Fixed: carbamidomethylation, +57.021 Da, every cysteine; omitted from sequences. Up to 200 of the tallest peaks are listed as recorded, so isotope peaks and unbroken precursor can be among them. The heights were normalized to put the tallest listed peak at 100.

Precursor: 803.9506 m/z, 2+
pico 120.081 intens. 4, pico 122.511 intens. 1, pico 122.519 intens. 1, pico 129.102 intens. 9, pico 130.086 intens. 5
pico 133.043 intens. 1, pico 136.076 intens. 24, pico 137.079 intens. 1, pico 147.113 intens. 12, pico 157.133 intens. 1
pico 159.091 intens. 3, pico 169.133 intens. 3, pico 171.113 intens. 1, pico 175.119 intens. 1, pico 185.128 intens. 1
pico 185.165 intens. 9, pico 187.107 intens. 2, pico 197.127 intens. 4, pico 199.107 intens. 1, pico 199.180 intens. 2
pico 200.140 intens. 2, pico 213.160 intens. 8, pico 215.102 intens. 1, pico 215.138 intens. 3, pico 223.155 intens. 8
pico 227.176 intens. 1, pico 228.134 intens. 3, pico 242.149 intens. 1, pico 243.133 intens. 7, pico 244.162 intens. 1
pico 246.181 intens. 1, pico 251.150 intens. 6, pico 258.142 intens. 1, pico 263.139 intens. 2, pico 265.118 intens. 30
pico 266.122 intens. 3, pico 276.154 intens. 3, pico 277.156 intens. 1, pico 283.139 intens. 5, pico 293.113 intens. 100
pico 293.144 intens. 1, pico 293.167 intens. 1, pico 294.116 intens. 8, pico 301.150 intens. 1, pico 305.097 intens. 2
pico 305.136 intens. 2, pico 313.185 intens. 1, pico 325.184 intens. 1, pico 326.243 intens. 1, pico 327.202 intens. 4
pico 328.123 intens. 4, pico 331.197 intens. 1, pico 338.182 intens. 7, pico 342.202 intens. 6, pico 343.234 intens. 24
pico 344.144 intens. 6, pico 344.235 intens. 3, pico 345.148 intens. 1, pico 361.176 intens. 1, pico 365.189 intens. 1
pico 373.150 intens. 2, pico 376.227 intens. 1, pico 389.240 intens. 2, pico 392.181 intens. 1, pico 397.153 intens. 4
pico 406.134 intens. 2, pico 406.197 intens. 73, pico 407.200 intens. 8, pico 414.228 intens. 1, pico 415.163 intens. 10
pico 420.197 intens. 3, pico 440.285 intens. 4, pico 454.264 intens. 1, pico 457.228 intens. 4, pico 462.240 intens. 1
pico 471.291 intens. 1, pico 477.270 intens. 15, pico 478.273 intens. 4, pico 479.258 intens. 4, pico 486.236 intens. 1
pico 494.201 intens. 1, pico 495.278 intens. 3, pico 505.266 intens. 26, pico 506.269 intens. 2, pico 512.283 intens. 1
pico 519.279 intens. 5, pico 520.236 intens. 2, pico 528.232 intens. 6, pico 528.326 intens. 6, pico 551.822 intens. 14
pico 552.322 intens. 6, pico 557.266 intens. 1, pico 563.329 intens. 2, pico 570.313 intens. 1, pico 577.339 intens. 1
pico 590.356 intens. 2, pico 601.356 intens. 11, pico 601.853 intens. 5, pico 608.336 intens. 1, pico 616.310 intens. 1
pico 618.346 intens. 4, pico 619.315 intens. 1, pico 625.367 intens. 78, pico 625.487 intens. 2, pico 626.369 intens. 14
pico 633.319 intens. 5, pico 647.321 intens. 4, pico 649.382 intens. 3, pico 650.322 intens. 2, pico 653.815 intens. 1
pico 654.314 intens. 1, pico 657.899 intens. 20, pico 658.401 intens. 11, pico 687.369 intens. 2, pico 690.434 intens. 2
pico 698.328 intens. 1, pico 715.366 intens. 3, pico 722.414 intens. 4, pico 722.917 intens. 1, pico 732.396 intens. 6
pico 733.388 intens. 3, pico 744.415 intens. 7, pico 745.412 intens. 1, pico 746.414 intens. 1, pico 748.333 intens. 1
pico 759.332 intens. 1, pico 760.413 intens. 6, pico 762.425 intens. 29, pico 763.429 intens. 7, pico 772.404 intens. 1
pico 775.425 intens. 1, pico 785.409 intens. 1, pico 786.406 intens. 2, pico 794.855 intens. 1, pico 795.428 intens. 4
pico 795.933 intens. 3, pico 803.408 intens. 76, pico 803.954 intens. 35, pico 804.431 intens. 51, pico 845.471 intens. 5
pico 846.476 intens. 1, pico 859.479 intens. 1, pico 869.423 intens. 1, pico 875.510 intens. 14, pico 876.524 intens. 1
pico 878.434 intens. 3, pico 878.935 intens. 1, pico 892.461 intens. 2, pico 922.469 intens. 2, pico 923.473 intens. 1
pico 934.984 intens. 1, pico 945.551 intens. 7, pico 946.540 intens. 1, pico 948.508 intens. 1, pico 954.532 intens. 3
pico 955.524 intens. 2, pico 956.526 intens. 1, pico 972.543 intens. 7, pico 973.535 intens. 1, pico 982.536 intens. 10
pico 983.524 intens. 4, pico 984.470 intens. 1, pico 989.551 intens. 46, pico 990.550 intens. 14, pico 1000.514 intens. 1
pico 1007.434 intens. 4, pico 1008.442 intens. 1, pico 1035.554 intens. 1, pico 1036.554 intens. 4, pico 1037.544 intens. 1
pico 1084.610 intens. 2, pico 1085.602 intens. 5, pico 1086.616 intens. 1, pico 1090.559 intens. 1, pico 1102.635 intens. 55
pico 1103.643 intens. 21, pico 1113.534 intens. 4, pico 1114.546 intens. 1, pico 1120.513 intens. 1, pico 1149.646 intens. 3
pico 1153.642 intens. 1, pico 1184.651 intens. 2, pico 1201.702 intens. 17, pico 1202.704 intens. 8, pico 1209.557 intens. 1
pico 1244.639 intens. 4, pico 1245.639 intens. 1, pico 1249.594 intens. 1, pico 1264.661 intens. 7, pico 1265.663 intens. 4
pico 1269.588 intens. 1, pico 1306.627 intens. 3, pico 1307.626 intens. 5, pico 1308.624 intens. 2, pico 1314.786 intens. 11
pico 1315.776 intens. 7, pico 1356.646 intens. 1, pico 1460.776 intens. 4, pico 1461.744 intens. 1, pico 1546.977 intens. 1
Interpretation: YELVINIHPGQPVK (99%)
Precursor mass error: -0.8 ppm
Matched intensity: 69%
Cleavages seen: 12 of 13
Taxon: Psylliodes chrysocephalus
Neutral mass: 1605.887 Da
Residues whose order the peaks leave open: P9-G10
Interpreted peaks: 129.102 y1-18 | 130.086 y1-17 | 136.076 imm. Y | 137.079 imm. Y iso1 | 147.113 y1 | 169.133 int. PV-28 | 185.165 int. LV-28 | 197.127 int. PV | 200.140 int. IN-28 | 213.160 int. LV | 215.138 int. EL-28 | 223.155 int. IH-28 | 228.134 int. IN | 243.133 int. EL | 246.181 y2 | 251.150 int. IH | 265.118 a2 | 266.122 a2 iso1 | 283.139 int. PGQ | 293.113 b2 | 294.116 b2 iso1 | 325.184 int. QPV | 326.243 int. LVI | 327.202 int. VIN | 342.202 int. ELV | 343.234 y3 | 344.235 y3 iso1 | 406.197 b3 | 407.200 b3 iso1 | 420.197 int. HPGQ | 440.285 int. LVIN | 454.264 y4-17 | 471.291 y4 | 477.270 a4 | 478.273 a4 iso1 | 479.258 int. PGQPV | 495.278 y9^2 | 505.266 b4 | 506.269 b4 iso1 | 551.822 y10^2 | 552.322 y10^2 iso1 | 590.356 a5 | 601.356 y11^2 | 601.853 y11^2 iso1 | 608.336 y6-17 | 618.346 b5 | 625.367 y6 | 626.369 y6 iso1 | 649.382 y12-17^2 | 657.899 y12^2 | 658.401 y12^2 iso1 | 715.366 b6-17 | 722.414 y13^2 | 722.917 y13^2 iso1 | 732.396 b6 | 762.425 y7 | 763.429 y7 iso1 | 803.954 precursor^2 | 845.471 b7 | 846.476 b7 iso1 | 875.510 y8 | 982.536 b8 | 989.551 y9 | 990.550 y9 iso1 | 1085.602 y10-17 | 1102.635 y10 | 1103.643 y10 iso1 | 1201.702 y11 | 1202.704 y11 iso1 | 1264.661 b11 | 1265.663 b11 iso1 | 1314.786 y12 | 1460.776 b13

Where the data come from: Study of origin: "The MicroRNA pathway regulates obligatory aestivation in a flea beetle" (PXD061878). Derived from Psylliodes chrysocephalus. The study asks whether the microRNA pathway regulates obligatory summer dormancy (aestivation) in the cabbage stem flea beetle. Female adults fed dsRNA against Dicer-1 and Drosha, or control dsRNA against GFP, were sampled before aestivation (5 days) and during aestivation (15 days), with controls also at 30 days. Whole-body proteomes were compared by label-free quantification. Recorded for this sample: material: whole body, adult females (pool of 4). Protease for the digest: trypsin. Spectra were acquired by HCD fragmentation; the instrument was Q Exactive.